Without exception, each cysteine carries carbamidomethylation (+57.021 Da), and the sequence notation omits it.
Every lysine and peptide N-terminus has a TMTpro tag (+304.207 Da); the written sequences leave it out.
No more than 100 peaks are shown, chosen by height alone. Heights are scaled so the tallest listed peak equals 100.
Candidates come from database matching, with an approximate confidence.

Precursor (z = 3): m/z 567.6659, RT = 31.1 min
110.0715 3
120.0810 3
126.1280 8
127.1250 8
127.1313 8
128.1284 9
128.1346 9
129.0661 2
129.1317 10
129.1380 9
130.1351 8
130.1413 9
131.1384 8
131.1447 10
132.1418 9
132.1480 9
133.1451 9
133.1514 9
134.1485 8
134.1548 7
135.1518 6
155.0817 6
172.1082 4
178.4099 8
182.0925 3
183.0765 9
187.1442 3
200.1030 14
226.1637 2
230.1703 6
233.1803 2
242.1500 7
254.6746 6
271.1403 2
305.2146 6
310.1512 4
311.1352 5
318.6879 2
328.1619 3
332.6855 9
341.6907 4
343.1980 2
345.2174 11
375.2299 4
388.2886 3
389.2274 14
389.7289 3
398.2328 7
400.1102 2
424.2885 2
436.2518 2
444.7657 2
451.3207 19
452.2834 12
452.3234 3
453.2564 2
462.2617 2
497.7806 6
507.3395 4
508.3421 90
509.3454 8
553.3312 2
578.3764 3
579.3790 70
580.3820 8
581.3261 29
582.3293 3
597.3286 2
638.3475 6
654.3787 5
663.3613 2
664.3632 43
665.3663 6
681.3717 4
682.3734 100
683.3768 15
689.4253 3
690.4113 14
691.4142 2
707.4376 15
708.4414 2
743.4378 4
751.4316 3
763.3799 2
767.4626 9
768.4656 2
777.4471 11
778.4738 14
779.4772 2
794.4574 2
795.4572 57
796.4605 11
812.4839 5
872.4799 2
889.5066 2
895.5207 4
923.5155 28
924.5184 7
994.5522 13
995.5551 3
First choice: FETLQAQAGK (almost certain)
Modifications: only the fixed ones
Calculated mass: 1699.9754 Da
Mass error: +0.3 ppm
Intensity explained: 84%
From protein: Keratin, type II cytoskeletal 7 (KRT7, P08729)
Protein's organism: Homo sapiens
Precursor neutral mass: 1699.976 Da
Order not shown by the fragments: none
Peak assignments:
- Imm-F, 120.0810
- reporter, 126.1280
- reporter, 127.1250
- reporter, 127.1313
- reporter, 128.1284
- reporter, 128.1346
- int. AG, 129.0661
- reporter, 129.1317
- reporter, 129.1380
- reporter, 130.1351
- reporter, 130.1413
- reporter, 131.1384
- reporter, 131.1447
- reporter, 132.1418
- reporter, 132.1480
- reporter, 133.1451
- reporter, 133.1514
- reporter, 134.1485
- reporter, 134.1548
- reporter, 135.1518
- int. QA-28, 172.1082
- int. QA, 200.1030
- y1(2+), 226.1637
- int. LQ, 242.1500
- y2(2+), 254.6746
- int. AQA, 271.1403
- intact tag, 305.2146
- int. QAQ, 328.1619
- int. TLQ, 343.1980
- a1, 424.2885
- y1, 451.3207
- b1, 452.2834
- y1 isotope, 452.3234
- y2, 508.3421
- y2 isotope, 509.3454
- a2, 553.3312
- y3, 579.3790
- y3 isotope, 580.3820
- b2, 581.3261
- b2 isotope, 582.3293
- a3, 654.3787
- b3-18, 664.3632
- b3-18 isotope, 665.3663
- b3, 682.3734
- b3 isotope, 683.3768
- y4-18, 689.4253
- y4-17, 690.4113
- y4-17 isotope, 691.4142
- y4, 707.4376
- y4 isotope, 708.4414
- a4, 767.4626
- a4 isotope, 768.4656
- b4-18, 777.4471
- y5, 778.4738
- y5 isotope, 779.4772
- b4, 795.4572
- b4 isotope, 796.4605
- y6-17, 889.5066
- a5, 895.5207
- b5, 923.5155
- b5 isotope, 924.5184
- b6, 994.5522
- b6 isotope, 995.5551

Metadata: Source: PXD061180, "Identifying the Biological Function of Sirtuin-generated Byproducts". The material is from Homo sapiens. Recorded for this sample: strain: HCT116; material: cell lysate; extract: soluble fraction after 48-58 °C heat gradient; multiplexed treatments: water control, O-acetyl-ADP-ribose, ADP-ribose, nicotinamide, NAD, AMP (1 mM each). Peptides were produced with trypsin as the protease. Instrument and fragmentation method: Orbitrap Fusion Lumos, HCD.